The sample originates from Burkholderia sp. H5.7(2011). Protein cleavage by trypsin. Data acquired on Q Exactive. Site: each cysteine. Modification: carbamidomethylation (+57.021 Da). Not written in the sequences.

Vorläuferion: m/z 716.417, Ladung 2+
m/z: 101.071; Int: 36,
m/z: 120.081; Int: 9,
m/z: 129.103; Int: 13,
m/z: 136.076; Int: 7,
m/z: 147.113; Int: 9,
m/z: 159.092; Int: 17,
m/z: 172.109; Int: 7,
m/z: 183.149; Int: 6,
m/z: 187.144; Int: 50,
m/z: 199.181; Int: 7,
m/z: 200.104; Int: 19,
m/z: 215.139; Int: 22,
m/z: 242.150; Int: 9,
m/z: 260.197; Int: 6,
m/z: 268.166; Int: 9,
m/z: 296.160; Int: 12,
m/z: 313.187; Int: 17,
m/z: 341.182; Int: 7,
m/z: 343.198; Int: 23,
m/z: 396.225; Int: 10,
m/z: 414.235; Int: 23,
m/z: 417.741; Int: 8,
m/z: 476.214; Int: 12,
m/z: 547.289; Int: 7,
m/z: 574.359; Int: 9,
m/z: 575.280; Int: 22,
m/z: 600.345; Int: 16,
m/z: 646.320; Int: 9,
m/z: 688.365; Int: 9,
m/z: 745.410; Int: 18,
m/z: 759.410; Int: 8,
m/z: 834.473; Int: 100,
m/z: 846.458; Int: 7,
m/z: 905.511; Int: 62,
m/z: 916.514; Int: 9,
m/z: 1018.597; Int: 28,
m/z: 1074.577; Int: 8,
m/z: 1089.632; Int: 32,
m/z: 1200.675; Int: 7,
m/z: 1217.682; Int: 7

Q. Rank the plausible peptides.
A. TLQALAPYSQVIK
Estimated confidence: very strong

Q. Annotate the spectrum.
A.
* 101.071 = imm. Q
* 129.103 = y1-H2O
* 136.076 = imm. Y
* 147.113 = y1
* 172.109 = int. QA-CO
* 187.144 = a2
* 200.104 = int. QA
* 215.139 = b2
* 242.150 = int. LQ
* 260.197 = y2
* 313.187 = int. LQA
* 343.198 = b3
* 396.225 = b4-H2O
* 414.235 = b4
* 417.741 = y7(2+)
* 476.214 = int. PYSQ
* 574.359 = y5
* 575.280 = int. PYSQV
* 600.345 = y11-H2O(2+)
* 688.365 = int. PYSQVI
* 834.473 = y7
* 905.511 = y8
* 1018.597 = y9
* 1089.632 = y10
* 1200.675 = y11-NH3
* 1217.682 = y11